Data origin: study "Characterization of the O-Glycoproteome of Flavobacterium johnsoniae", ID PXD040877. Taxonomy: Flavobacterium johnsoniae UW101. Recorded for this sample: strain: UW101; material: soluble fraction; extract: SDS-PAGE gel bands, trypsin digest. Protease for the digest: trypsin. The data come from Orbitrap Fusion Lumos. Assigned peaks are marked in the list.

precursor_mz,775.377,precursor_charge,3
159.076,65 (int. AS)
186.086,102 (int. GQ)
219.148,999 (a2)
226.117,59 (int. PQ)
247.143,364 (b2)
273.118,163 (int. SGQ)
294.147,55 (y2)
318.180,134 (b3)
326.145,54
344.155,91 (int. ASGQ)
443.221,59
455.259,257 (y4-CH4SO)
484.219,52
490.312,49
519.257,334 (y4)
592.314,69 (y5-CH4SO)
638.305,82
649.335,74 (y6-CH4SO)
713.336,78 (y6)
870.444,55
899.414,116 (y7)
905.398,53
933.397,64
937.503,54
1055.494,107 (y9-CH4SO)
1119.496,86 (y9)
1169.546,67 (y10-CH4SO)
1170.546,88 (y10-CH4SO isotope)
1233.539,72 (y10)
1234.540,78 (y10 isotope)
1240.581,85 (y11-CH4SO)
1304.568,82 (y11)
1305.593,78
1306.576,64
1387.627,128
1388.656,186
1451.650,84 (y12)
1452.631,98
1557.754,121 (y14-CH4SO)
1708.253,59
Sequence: FVASGQLGIFANGYWGHPQM[Oxidation]K 0.99
Calculated monoisotopic mass: 2323.1208 Da
Precursor neutral mass: 2323.109 Da
Order taken from the database: F1-V2, S4-I9, G13-Y14, G16-H17, P18-Q19, M20-K21